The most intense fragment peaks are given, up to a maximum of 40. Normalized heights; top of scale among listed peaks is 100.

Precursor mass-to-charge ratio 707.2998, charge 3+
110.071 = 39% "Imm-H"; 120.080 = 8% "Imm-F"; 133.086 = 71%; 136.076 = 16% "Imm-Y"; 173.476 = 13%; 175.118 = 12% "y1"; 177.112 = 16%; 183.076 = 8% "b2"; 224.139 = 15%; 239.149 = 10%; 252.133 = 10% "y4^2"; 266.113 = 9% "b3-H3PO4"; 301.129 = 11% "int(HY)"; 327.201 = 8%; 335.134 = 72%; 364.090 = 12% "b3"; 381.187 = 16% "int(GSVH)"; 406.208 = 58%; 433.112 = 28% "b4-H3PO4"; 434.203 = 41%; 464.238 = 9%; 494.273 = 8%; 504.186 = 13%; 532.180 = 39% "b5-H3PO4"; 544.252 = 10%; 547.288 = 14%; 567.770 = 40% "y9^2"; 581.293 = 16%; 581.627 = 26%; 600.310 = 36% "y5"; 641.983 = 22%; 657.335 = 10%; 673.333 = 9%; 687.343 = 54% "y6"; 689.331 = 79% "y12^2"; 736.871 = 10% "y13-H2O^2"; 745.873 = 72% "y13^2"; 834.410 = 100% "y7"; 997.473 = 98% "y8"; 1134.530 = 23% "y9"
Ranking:
1. [Gln->pyro-Glu]-QAT[Phospho]S[Phospho]VLGSVHYFSPEQAR - 99%
Molecular formula: C87H132N24O34P2 | Mass error: -1.8 ppm | From protein: Serine/threonine-protein kinase PrkC (pknB, T0DQ25) | Protein positions: 167-184 | Species: Alicyclobacillus acidoterrestris | Order taken from the database: Q1-A2, S4-V5, G7-V9, E15-A17

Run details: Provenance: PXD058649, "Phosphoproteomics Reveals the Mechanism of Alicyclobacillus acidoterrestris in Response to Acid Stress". organism=Alicyclobacillus acidoterrestris. Sample conditions: material: cells; medium: AAM medium. Protease used: trypsin. MS/MS on Q Exactive HF, fragmentation by HCD.